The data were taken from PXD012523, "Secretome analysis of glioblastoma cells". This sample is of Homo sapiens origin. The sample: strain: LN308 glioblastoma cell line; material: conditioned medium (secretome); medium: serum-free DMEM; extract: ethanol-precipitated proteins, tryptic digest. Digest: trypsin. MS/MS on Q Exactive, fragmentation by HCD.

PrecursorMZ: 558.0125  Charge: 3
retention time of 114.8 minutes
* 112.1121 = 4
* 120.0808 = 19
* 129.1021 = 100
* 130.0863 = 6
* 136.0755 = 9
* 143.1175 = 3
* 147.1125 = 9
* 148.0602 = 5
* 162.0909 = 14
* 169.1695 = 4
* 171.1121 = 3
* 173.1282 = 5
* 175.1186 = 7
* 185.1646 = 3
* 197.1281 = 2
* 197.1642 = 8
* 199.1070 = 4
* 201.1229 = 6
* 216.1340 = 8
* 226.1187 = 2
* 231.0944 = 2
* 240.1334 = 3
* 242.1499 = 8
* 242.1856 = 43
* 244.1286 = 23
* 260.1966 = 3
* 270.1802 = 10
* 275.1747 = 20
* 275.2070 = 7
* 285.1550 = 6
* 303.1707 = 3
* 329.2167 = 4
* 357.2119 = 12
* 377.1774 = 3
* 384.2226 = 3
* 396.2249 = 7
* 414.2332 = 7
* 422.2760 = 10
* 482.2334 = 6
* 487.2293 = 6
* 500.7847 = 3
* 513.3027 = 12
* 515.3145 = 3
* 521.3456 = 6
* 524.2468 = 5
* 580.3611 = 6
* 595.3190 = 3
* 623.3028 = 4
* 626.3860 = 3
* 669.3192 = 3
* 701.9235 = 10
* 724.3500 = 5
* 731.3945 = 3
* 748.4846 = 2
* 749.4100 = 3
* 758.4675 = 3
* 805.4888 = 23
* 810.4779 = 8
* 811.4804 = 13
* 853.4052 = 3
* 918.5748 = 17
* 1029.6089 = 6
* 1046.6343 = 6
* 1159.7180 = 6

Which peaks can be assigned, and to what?
120.0808 immonium F | 129.1021 a1 | 130.0863 y1-NH3 | 143.1175 int(LG-CO) | 147.1125 y1 | 171.1121 int(LG) | 173.1282 int(IS-CO) | 201.1229 int(IS) | 226.1187 int(SGV-H2O) | 242.1499 int(LQ) | 242.1856 a2 | 244.1286 int(SGV) | 270.1802 b2 | 275.2070 y2 | 285.1550 int(LGN) | 329.2167 a3 | 357.2119 b3 | 384.2226 int(GNIV) | 396.2249 b4-H2O | 414.2332 b4 | 422.2760 y3 | 513.3027 b5 | 521.3456 y4 | 580.3611 y10²⁺ | 626.3860 b6 | 701.9235 y13²⁺ | 758.4675 y14²⁺ | 805.4888 y7 | 918.5748 y8 | 1029.6089 y9-NH3 | 1046.6343 y9 | 1159.7180 y10

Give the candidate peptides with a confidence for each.
(cam)-VISGVLQLGNIVFKK
Confidence in the match: probable, 90%
Also possible: nothing close

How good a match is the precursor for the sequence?
The error is +4.4 ppm relative to the theoretical m/z of 558.0101.

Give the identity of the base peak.
m/z 129.1021 = a1; the first residue (V), charge 1+, minus CO.

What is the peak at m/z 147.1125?
At m/z 147.1125: y1, corresponding to the last residue (K), charge 1+.